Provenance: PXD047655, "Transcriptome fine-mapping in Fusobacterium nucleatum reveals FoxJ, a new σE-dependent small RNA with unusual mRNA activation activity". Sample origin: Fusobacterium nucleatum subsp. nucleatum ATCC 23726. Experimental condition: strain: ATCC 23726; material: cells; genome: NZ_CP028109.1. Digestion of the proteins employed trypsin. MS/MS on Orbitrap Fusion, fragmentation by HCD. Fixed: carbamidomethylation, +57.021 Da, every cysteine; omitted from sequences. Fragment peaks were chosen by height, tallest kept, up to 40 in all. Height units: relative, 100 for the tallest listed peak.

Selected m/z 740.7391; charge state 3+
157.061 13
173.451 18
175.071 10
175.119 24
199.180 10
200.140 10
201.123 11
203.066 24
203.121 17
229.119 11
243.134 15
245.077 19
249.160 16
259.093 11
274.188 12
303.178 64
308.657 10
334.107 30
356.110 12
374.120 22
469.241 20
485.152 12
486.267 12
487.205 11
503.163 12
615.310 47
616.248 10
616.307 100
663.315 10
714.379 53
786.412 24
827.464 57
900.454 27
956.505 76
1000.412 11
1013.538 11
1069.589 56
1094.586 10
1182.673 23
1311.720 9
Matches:
#1 LYGFLGLSSGVILNGLPTDQR (confidence 0.90)
Chemical formula: C101H162N26O30
Precursor mass error: +0.2 ppm
Bonds covered: 7 of 20
Protein: Protein translocase subunit SecA (secA, Q8RI93)
Residues: 146-166
Precursor neutral mass: 2219.195 Da
Ion assignments: y1 (175.119); y2 (303.178); y5 (616.307); y5^2 (308.657); y7 (786.412); y8 (900.454); y9 (1013.538); b11 (1094.586); a2 (249.160)